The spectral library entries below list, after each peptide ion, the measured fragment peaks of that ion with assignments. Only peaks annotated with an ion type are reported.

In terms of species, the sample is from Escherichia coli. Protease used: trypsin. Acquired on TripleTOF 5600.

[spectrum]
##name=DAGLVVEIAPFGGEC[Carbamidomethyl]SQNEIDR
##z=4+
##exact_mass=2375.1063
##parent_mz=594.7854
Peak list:
(86.095 67) "immonium L/I"
(120.079 25) "immonium F"
(175.117 46) "y1"
(187.070 46) "b2"
(226.080 21) "b3-H2O"
(244.089 100) "b3"
(290.141 33) "y2"
(329.178 35) "a4"
(357.177 80) "b4"
(403.229 25) "y3"
(456.239 39) "b5"
(488.215 46) "PFGGE internal"
(532.269 34) "y4"
(629.300 22) "y5-NH3"
(646.320 42) "y5"
(684.363 30) "b7"
(757.357 41) "y6-NH3"
(844.379 12) "y7-NH3"
(861.413 38) "y7"
(1004.421 12) "y8-NH3"
(1021.442 17) "y8"
(1207.507 13) "y10"
(1411.572 21) "y12"
How sure: 0.99

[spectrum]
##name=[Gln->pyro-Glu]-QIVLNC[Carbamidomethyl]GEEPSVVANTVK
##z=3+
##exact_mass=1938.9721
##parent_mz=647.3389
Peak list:
(225.120 14) "b2"
(296.197 14) "a3"
(324.192 58) "b3"
(332.103 26) "NC[Carbamidomethyl]G internal"
(347.101 16) "C[Carbamidomethyl]GE internal"
(437.269 36) "b4"
(443.258 14) "y4-H2O"
(532.304 58) "y5"
(631.375 81) "y6"
(695.330 17) "y13 2+"
(711.351 39) "b6"
(730.444 40) "y7"
(817.483 36) "y8"
(914.534 100) "y9"
(1172.608 16) "y11"
How sure: 0.99

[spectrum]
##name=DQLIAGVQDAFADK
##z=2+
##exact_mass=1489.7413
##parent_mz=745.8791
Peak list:
(244.092 100) "b2"
(262.139 23) "y2"
(333.180 17) "y3"
(339.160 15) "b3-H2O"
(357.184 54) "b3"
(470.267 31) "b4"
(480.241 23) "y4"
(666.320 33) "y6"
(893.419 23) "y8"
(950.465 92) "y9"
(1021.498 85) "y10"
(1134.564 38) "y11"
(1247.679 15) "y12"
How sure: 0.99